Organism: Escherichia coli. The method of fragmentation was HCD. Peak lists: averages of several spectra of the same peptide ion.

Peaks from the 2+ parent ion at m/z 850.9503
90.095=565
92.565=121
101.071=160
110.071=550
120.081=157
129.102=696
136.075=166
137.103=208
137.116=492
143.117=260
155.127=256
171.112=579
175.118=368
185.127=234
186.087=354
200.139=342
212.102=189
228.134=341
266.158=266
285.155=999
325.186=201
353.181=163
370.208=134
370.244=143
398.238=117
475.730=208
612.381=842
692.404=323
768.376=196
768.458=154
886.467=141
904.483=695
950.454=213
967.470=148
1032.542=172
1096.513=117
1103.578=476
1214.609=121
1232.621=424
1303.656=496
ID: VANLAEAQPDR[+10.0083]EIEK[+8.0142]
Estimated confidence: near certain
Lower-ranked matches: n/a
Chemical formula: C59[13C]12H119N15[15N]6O26; Share of listed intensity explained: 59%; Cleavages seen: 9 of 14; Protein match: Glycine--tRNA ligase beta subunit (glyS, P00961)
What each peak is:
* 101.071 = imm Q
* 137.116 = y1-H2O
* 143.117 = a2
* 155.127 = y1
* 171.112 = b2
* 185.127 = internal LA
* 186.087 = internal AN
* 200.139 = internal NL-CO
* 228.134 = internal NL
* 266.158 = y2-H2O
* 285.155 = b3
* 370.208 = internal ANLA
* 370.244 = a4
* 398.238 = b4
* 692.404 = y5
* 886.467 = y7-H2O
* 904.483 = y7
* 1032.542 = y8
* 1103.578 = y9
* 1214.609 = y10-H2O
* 1232.621 = y10
* 1303.656 = y11